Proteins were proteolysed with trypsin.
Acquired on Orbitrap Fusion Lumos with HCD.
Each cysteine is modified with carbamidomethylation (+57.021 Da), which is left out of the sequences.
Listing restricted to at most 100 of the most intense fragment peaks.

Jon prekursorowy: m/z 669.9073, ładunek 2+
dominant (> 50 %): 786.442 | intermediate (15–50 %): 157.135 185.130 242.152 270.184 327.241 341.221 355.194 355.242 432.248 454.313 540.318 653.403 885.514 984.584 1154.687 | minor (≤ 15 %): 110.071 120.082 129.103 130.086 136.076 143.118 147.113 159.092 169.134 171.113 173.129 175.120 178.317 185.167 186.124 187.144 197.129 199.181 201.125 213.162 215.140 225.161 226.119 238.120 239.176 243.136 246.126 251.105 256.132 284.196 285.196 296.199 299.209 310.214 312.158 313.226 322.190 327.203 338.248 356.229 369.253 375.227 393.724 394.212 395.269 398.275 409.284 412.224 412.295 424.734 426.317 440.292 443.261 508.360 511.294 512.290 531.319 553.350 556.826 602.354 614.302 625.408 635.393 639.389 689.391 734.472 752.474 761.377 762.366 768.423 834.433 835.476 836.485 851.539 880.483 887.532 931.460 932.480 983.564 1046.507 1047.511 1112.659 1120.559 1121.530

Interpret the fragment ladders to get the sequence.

Precursor m/z 669.9073 at 2+ works out to 1337.800 Da neutral mass.

y ladder from the C-terminus, baseline water + proton = 19.018:
y 375.227: +356.209 = a gap (residues unknown)
y 432.248: +57.021 = G
y 531.319: +99.071 = V
y 602.354: +71.035 = A
y 689.391: +87.037 = S
y 786.442: +97.051 = P
y 885.514: +99.072 = V
y 984.584: +99.070 = V
y 1154.687: +170.103 = a gap, perhaps A + V, or G + L/I
Subtract the last y ion from the whole peptide (MH+): 184.12 = a gap, perhaps A + L/I

Reading the b ions from the N-terminus, with a proton (1.007) as the start:
b2 185.130: +184.123 = a gap, perhaps A + L/I
b3 242.152: +57.022 = G
b4 355.242: +113.090 = L/I

Putting the steps together: {184.123}GLVVPSAVG{356.209}. This is not a full sequence. Mass does not tell L from I, so L stands for either.

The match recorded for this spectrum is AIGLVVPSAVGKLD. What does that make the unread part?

184.123 = AI (calculated 184.121)
356.209 = KLD (calculated 356.206)
Total: 1337.792 Da calculated, 1337.800 Da from the precursor.

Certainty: 99%
Annotation: [(786.442, "y8"), (242.152, "b3"), (157.135, "a2"), (885.514, "y9"), (270.184, "int GLV"), (540.318, "int PSAVGK"), (432.248, "y4"), (327.241, "a4"), (185.130, "b2"), (984.584, "y10"), (355.242, "b4"), (1154.687, "y12"), (256.132, "int PSA"), (375.227, "y3"), (531.319, "y5"), (602.354, "y6"), (393.724, "y8^2+"), (409.284, "int LVVP"), (689.391, "y7"), (768.423, "y8-H2O"), (285.196, "int VGK"), (369.253, "int GLVV"), (238.120, "int PSA-H2O"), (443.261, "y9^2+"), (412.224, "int PSAVG"), (296.199, "int VVP"), (299.209, "int GKL")]